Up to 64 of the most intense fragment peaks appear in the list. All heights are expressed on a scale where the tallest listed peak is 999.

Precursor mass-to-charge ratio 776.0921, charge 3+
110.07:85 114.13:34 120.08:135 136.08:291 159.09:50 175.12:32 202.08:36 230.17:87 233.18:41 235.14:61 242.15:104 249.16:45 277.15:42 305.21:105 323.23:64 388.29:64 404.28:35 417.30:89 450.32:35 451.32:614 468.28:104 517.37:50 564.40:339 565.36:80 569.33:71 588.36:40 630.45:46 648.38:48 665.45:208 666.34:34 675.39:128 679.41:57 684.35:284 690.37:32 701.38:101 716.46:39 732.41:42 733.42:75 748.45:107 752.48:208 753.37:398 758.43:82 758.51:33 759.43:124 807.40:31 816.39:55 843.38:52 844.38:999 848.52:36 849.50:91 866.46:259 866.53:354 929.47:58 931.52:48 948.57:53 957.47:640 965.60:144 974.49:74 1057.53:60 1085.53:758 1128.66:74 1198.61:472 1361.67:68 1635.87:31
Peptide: (tmtpro)-YTDC(cam)LQLYVNSTLK(tmtpro)
Estimated probability: 0.99
Modified residues: a TMTpro tag on the N-terminus, carbamidomethylation on C4 and a TMTpro tag on K14 | Molecular formula: C92[13C]14H170N20[15N]4O31S | Theoretical neutral mass: 2325.2536 Da | Precursor error: +0.4 ppm | Matched intensity: 69% | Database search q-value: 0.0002 | Organism: Rattus norvegicus | Measured neutral mass: 2325.254 Da | Stretches of unproven order: none
Assignments: 136.08 Imm-Y; 202.08 int. NS; 242.15 int. LQ; 249.16 int. LY-CO; 277.15 int. LY; 305.21 cleaved tag; 451.32 y1; 468.28 b1; 564.40 y2; 569.33 b2; 665.45 y3; 666.34 b3-H2O; 684.35 b3; 752.48 y4; 816.39 a4; 844.38 b4; 848.52 y5-H2O; 849.50 y5-NH3; 866.53 y5; 929.47 a5; 948.57 y6-NH3; 957.47 b5; 965.60 y6; 1057.53 a6; 1085.53 b6; 1128.66 y7; 1198.61 b7; 1361.67 b8

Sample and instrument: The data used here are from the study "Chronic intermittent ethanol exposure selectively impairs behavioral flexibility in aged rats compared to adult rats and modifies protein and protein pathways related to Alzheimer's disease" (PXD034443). Sample source (organism): Rattus norvegicus. Sample details: material: hippocampus; time: young adult (8 weeks old at start); tmt mix: ethanol gavage and water gavage rats; fraction: 13. Digestion was done with trypsin. Instrument of acquisition: Q Exactive HF.